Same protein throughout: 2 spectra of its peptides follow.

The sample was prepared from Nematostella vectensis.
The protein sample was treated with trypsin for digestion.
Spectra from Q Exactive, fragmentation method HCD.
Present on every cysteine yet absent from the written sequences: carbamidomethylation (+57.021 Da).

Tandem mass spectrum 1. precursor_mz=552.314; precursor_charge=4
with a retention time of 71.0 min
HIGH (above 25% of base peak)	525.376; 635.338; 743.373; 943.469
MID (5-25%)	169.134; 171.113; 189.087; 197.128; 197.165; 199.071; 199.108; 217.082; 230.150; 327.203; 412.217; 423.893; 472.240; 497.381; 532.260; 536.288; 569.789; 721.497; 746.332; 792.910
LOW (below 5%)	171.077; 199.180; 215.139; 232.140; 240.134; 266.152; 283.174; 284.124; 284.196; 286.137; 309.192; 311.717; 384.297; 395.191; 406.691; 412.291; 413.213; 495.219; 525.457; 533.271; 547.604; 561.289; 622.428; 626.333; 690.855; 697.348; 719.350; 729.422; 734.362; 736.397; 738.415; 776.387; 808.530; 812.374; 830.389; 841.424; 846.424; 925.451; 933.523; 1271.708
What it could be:
1) KILGIPVSEPTKPGEKPSTDL 99%
Assigned peaks: b5 = 525.376, y9 = 943.469, y12²⁺ = 635.338, y14²⁺ = 743.373, internal PTK = 327.203, b3-H2O²⁺ = 169.134, a5 = 497.381, y5 = 532.260, internal PT = 199.108, internal ST = 189.087, internal TK = 230.150, internal LG = 171.113, internal SE = 217.082, internal KPGE = 412.217, b7 = 721.497, internal PV = 197.128, y9²⁺ = 472.240, y12³⁺ = 423.893, y10²⁺ = 536.288, internal SE-H2O = 199.071, y15²⁺ = 792.910, b6²⁺ = 311.717, internal ST-H2O = 171.077, b4 = 412.291, b6 = 622.428, y9-H2O = 925.451, internal PGE = 284.124, y13-H2O²⁺ = 690.855, y14-H2O²⁺ = 734.362, internal PTK-H2O = 309.192, y16³⁺ = 561.289, y12-H2O²⁺ = 626.333, internal ILG = 284.196, y8 = 846.424, internal PST = 286.137, b8 = 808.530, a4 = 384.297, internal KPG = 283.174

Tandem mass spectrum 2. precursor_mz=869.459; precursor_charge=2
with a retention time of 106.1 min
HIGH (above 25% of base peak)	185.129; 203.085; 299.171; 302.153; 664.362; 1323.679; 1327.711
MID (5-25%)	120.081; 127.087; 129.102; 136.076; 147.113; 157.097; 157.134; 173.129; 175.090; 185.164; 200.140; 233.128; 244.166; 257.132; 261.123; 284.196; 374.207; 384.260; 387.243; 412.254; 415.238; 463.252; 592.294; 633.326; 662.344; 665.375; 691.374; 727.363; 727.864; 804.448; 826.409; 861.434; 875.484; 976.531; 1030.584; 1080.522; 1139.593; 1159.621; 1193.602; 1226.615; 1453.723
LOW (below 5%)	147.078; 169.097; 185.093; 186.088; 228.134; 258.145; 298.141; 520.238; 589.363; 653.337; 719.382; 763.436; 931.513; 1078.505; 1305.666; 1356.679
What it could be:
1) AMVIPSYTALVESTQK 99%
Assigned peaks: b3 = 302.153, b2 = 203.085, y12 = 1323.679, internal AL = 185.129, a2 = 175.090, y12²⁺ = 662.344, y1-H2O = 129.102, Imm-Y = 136.076, internal AL-CO = 157.134, y5 = 592.294, y9 = 976.531, internal PSYTAL = 633.326, y7 = 804.448, y8 = 875.484, b4 = 415.238, y1 = 147.113, y4 = 463.252, internal PS-CO = 157.097, internal ALV = 284.196, y10 = 1139.593, a4 = 387.243, y12-H2O²⁺ = 653.337, y2-NH3 = 258.145, internal PS = 185.093, y12-H2O = 1305.666, internal PSYTA = 520.238

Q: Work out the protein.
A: PH domain-containing protein (NEMVEDRAFT_v1g239456, A7RMV2).

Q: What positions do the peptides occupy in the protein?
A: AMVIPSYTALVESTQK (153-168), KILGIPVSEPTKPGEKPSTDL (431-451).

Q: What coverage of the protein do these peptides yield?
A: 37 of its 451 residues (8%).